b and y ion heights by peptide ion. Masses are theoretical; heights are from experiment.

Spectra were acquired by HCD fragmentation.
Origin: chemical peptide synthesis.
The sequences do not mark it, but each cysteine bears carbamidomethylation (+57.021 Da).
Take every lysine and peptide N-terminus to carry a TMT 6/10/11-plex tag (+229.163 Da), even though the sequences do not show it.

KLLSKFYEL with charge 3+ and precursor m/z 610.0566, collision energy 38
132.102=0.111 y1
261.145=0.056 y2
294.218=0.722 b1^2+
350.760=1.000 b2^2+
407.302=0.944 b3^2+
424.208=0.028 y3
450.818=0.250 b4^2+
587.428=0.194 b1
629.447=0.250 b5^2+
700.512=0.083 b2
702.981=0.194 b6^2+
784.513=0.111 b7^2+
813.596=0.083 b3
849.034=0.111 b8^2+
900.628=0.056 b4
928.534=0.111 y5
1015.566=0.361 y6
1128.650=0.167 y7
1241.734=0.139 y8

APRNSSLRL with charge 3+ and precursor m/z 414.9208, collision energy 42
132.102=0.050 y1
277.684=0.130 b3^2+
288.203=0.180 y2
301.207=1.000 b1
334.706=0.060 b4^2+
378.222=0.090 b5^2+
401.287=0.100 y3
421.738=0.210 b6^2+
471.778=0.070 y8^2+
478.280=0.100 b7^2+
488.319=0.060 y4
554.361=0.020 b3
575.351=0.100 y5
689.394=0.090 y6
842.468=0.020 b6

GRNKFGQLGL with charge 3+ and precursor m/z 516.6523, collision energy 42
132.102=0.796 y1
189.123=0.848 y2
222.150=0.220 b2^2+
279.172=0.119 b3^2+
287.192=0.068 b1
302.207=0.102 y3
430.266=0.068 y4
443.293=0.102 b2
457.800=0.068 b4^2+
557.336=0.220 b3
559.845=1.000 b6^2+
623.875=0.831 b7^2+
680.417=0.051 b8^2+
708.927=0.068 b9^2+

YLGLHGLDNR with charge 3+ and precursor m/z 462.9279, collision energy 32
175.119=0.100 y1
289.162=0.810 y2
356.180=0.510 y6^2+
393.234=0.160 b1
404.189=0.090 y3
407.245=0.190 b5^2+
435.755=0.230 b6^2+
441.233=0.010 y8^2+
492.297=0.030 b7^2+
497.775=0.030 y9^2+
506.318=0.100 b2
517.273=0.120 y4
549.811=0.260 b8^2+
563.339=0.860 b3
574.294=1.000 y5
606.832=0.030 b9^2+
676.423=0.890 b4
711.353=0.160 y6
881.459=0.020 y8
994.543=0.010 y9